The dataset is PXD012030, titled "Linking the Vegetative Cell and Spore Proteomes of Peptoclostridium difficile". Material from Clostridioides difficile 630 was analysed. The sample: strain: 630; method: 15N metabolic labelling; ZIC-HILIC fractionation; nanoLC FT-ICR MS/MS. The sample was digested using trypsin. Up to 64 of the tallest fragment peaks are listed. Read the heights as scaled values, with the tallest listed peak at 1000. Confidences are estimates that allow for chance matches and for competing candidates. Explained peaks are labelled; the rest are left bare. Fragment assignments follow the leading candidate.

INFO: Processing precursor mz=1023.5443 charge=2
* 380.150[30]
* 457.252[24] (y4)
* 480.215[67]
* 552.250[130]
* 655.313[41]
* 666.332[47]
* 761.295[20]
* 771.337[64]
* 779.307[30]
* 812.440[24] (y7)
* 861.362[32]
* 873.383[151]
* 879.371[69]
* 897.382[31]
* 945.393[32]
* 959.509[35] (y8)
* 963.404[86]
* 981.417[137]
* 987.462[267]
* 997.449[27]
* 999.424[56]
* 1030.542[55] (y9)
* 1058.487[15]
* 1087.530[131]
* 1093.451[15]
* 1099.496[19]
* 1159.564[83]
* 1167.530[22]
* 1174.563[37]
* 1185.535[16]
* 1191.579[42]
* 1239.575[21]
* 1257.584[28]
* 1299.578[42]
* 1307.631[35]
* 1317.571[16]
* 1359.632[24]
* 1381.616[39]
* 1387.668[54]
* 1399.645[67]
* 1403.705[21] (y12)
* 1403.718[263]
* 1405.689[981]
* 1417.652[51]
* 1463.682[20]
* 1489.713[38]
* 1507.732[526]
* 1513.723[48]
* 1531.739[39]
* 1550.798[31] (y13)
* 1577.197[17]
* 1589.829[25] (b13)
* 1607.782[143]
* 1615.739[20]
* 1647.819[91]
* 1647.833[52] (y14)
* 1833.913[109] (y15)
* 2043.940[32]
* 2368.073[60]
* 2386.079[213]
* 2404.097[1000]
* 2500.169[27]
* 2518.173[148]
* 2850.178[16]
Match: VLWPFPFEAFNQIPNAR [90%]
Molecular formula: C100H140N24O23; Error: +10.6 ppm; Matched intensity: 6%; Bond coverage: 8 of 16; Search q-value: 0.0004; Protein match: Ferredoxin/flavodoxin oxidoreductase,alpha subunit (CD630_01160, Q18CK8); Protein positions: 283-299; Taxon: Clostridioides difficile; Neutral mass: 2045.074 Da; Order not fixed by the main ion series: V1-L2, P6-E8, N11-I13, P14-R17